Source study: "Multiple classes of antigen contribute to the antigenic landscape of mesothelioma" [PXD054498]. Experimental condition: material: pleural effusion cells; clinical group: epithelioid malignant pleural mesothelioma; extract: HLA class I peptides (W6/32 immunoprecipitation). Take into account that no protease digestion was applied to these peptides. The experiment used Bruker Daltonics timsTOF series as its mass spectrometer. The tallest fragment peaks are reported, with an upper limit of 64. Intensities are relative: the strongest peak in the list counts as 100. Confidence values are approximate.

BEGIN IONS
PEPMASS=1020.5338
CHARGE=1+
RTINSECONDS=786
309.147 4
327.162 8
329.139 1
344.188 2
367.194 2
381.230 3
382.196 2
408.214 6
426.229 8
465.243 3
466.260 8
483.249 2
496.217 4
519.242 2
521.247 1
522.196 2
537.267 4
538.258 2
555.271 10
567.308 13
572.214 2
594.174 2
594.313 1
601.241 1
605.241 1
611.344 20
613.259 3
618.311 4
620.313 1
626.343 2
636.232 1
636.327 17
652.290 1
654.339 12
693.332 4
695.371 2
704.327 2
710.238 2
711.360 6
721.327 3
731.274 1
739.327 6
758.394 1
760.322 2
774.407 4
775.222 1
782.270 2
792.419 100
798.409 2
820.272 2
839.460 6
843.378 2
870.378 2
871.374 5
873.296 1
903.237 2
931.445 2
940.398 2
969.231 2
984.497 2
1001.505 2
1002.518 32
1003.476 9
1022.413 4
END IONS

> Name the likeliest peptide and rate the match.
EVPQTVGKY
Match probability: 99%

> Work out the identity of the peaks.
[(367.19, "y3"), (466.26, "y4"), (567.31, "y5"), (695.37, "y6"), (792.42, "y7"), (555.27, "b5"), (654.34, "b6"), (711.36, "b7"), (839.46, "b8"), (774.41, "y7-H2O"), (537.27, "b5-H2O"), (636.33, "b6-H2O"), (626.34, "a6"), (1002.52, "precursor-H2O"), (309.15, "PQT-H2O internal"), (327.16, "PQT internal"), (426.23, "VPQT internal"), (483.25, "PQTVG internal"), (611.34, "PQTVGK internal")]